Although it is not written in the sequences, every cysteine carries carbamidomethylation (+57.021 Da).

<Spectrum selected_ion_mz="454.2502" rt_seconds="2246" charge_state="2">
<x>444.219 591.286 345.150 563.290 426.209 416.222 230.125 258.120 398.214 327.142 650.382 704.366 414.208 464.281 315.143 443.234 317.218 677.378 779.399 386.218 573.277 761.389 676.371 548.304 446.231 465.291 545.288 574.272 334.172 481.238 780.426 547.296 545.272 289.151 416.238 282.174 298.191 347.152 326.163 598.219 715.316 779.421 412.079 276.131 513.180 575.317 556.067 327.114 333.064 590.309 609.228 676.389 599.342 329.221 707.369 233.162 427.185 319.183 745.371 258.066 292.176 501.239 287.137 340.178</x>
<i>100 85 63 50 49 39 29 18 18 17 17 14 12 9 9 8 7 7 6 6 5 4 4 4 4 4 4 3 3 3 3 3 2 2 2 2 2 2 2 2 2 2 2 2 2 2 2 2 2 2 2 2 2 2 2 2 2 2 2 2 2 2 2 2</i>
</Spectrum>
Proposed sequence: QFS(-18.01)VFLGK (45%)
Explained peaks:
b2-H2O	258.12
b2	276.13
y3	317.22
b3-H2O	327.14
b3	345.15
a4	416.22
b4-H2O	426.21
b4	444.22
y4	464.28
a5	563.29
b5-H2O	573.28
b5	591.29
a6	676.37
b6	704.37
b7	761.39

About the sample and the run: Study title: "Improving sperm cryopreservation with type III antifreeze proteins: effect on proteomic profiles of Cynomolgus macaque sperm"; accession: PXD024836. Digestion of the proteins employed trypsin. Spectra from timsTOF Pro.